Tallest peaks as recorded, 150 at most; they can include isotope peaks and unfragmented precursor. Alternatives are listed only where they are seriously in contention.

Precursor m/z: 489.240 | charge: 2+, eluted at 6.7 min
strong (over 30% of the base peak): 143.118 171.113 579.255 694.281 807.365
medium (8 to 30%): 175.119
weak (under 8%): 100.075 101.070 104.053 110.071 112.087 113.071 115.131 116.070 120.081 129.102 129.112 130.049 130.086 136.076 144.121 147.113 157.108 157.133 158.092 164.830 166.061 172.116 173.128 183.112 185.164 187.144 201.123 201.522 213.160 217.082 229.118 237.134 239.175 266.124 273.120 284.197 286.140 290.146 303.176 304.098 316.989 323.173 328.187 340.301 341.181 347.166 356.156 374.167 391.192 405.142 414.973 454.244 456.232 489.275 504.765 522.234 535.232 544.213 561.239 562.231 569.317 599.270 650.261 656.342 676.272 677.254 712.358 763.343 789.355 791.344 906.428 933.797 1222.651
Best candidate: AVIDGMTDR, confident
PTMs: none | Explained intensity: 92% | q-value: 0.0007 | Order not shown by the fragments: none
Marked peaks:
ion	m/z
y_1	175.12
y_2	290.15
y_3	391.19
y_4	522.23
y_5	579.26
y_6	694.28
y_7	807.37
y_8	906.43
b_2	171.11
b_3	284.20
y_1-H2O	157.11
y_1-NH3	158.09
y_2-NH3	273.12
y_3-NH3	374.17
y_5-H2O	561.24
y_5-NH3	562.23
y_6-H2O	676.27
y_6-NH3	677.25
y_7-H2O	789.36
a_2	143.12
int(VI-CO)	185.16
int(ID-CO)	201.12
int(VI)	213.16
int(TD)	217.08
int(ID)	229.12
int(IDG)	286.14
int(DGM)	304.10
int(VID)	328.19
int(DGMT)	405.14
immonium M	104.05
immonium R-NH3	112.09
immonium R	129.11
a_2+i	144.12
b_2+i	172.12

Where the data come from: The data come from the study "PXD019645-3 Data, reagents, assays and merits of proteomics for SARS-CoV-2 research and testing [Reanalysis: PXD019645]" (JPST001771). Sample details: material: cells. The enzyme used for digestion was trypsin. Analysis was carried out on Orbitrap Fusion Lumos.